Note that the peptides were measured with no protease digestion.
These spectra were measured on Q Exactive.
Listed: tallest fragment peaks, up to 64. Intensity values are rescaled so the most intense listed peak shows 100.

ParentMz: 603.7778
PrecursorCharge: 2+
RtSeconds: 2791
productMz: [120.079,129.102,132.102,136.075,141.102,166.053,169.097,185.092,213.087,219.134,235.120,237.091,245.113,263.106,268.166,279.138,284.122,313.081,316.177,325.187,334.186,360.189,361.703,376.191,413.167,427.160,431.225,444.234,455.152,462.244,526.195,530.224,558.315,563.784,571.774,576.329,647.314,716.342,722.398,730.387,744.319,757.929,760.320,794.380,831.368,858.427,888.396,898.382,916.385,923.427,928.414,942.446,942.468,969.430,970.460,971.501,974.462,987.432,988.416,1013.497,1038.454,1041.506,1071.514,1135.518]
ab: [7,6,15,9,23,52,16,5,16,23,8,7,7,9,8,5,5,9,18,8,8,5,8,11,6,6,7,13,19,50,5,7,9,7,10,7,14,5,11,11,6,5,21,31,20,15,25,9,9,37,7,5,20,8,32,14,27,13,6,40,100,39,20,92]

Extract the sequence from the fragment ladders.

The precursor has m/z 603.7778 and charge 2+, which gives a neutral mass of 1205.541 Da.

From the C-terminus, the y series, with water plus one proton (19.018) as its origin:
y1 166.053: +147.035 = M(+15.99)
y2 279.138: +113.085 = L/I
y3 376.191: +97.053 = P
y5 647.314: +271.123 = a gap that could be D + R
y6 794.380: +147.066 = F
y7 923.427: +129.047 = E
y8 1038.454: +115.027 = D
y9 1135.518: +97.064 = P
Step from the last y ion to MH+: 71.03 = A

The b-ion series, read from the N-terminus, with a start of 1.007 (one proton):
b2 169.097: +168.090 = a gap that could be A + P
b3 284.122: +115.025 = D
b4 413.167: +129.045 = E
b6 716.342: +303.175 = a gap that could be F + R
b7 831.368: +115.026 = D
b8 928.414: +97.046 = P
b9 1041.506: +113.092 = L/I
Whole peptide (MH+, less water) minus the last b ion: 147.03 = M(+15.99)

Given the precursor mass, the b ion at 716.342 and the y ion at 647.314 break bonds that are 156.10 apart: R

So the match is APDEFRDPLM(ox), and its mass works out to 1205.539 Da. The ladders do not distinguish L from I.

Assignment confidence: 99%
Explained peaks:
- 166.053: y1
- 279.138: y2
- 376.191: y3
- 647.314: y5
- 794.380: y6
- 923.427: y7
- 1038.454: y8
- 1135.518: y9
- 169.097: b2
- 284.122: b3
- 413.167: b4
- 716.342: b6
- 831.368: b7
- 928.414: b8
- 1041.506: b9
- 730.387: y6-CH4SO
- 974.462: y8-CH4SO
- 1071.514: y9-CH4SO
- 141.102: a2
- 571.774: p-CH4SO 2+
- 185.092: internal-PD-CO
- 213.087: internal-PD
- 120.079: immonium F